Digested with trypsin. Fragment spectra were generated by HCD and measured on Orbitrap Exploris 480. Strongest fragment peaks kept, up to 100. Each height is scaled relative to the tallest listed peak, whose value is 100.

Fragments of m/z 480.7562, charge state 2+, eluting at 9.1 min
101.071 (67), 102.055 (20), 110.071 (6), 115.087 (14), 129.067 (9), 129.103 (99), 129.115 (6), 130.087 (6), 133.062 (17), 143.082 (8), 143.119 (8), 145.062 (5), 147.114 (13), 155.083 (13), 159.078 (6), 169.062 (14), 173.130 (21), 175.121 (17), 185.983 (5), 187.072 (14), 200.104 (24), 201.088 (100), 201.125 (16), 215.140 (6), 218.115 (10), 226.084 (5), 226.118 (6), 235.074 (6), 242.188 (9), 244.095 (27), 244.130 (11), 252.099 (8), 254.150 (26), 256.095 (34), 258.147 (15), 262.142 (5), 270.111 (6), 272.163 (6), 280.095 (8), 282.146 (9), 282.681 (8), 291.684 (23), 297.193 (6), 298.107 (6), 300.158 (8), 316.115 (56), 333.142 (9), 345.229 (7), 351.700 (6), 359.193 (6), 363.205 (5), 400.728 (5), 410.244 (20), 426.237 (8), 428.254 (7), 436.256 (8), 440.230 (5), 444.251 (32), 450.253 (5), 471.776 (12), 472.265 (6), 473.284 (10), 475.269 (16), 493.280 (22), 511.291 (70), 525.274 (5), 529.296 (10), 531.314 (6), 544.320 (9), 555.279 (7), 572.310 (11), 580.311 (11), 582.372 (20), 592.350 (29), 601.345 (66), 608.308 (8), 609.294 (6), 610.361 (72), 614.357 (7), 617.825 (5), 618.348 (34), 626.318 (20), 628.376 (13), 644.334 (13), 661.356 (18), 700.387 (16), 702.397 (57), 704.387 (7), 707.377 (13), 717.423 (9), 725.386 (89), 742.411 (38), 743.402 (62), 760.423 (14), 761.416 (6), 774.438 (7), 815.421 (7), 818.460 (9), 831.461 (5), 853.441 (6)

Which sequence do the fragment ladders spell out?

Converting the precursor at m/z 480.7562 (2+) to neutral mass gives 959.498 Da.

Starting from water plus a proton (19.018), the y series reads from the C-terminus:
y2 218.115: +199.097 = possibly A + Q (order not shown)
y3 333.142: +115.027 = D
y? 661.356: +328.214 = a gap, left open
y? 774.438: +113.082 = L/I
y? 831.461: +57.023 = G
Interval from the last y ion to the full peptide (MH+): 129.04 = E

The b series goes from the N-terminus, and its starting value is a proton (1.007):
b? 187.072: +186.065 = possibly W, or A + D, or E + G (order not shown)
b? 300.158: +113.086 = L/I
b? 428.254: +128.096 = K
b? 529.296: +101.042 = T
b? 628.376: +99.080 = V
b? 743.402: +115.026 = D
Step from the final b ion to the whole peptide (MH+ - H2O): 199.09 = possibly A + Q (order not shown)

Putting the steps together: EGLKTVD(199.097 Da). This is not a full sequence. Leu and Ile weigh the same, so both are written L.

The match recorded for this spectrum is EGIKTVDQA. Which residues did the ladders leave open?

199.097: QA, 199.096 by calculation
Total: 959.492 Da calculated, 959.498 Da from the precursor.

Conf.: 99%
Annotated peaks: y2-NH3 201.088; b7-H2O 725.386; b6-H2O 610.361; b5-H2O 511.291; immonium Q 101.071; b7 743.402; y3-NH3 316.115; KTVD internal 444.251; y2-H2O 200.104; a1 102.055; b4-H2O 410.244; y6 661.356; b2-H2O 169.062; b2 187.072; b6 628.376; y6-NH3 644.334; y2 218.115; b5 529.296; b3-H2O 282.146; y3 333.142; b3 300.158; y7 774.438; b4 428.254; b8-H2O 853.441; a3 272.163; a2 159.078; y8 831.461
Likely interfering peptide: SGLTGAQVAR (2+, m/z 480.27): b2 145.062; y1 175.121; b3 258.147; y3 345.229; b4 359.193; y4 473.284; y5 544.320; y6 601.345; y7 702.397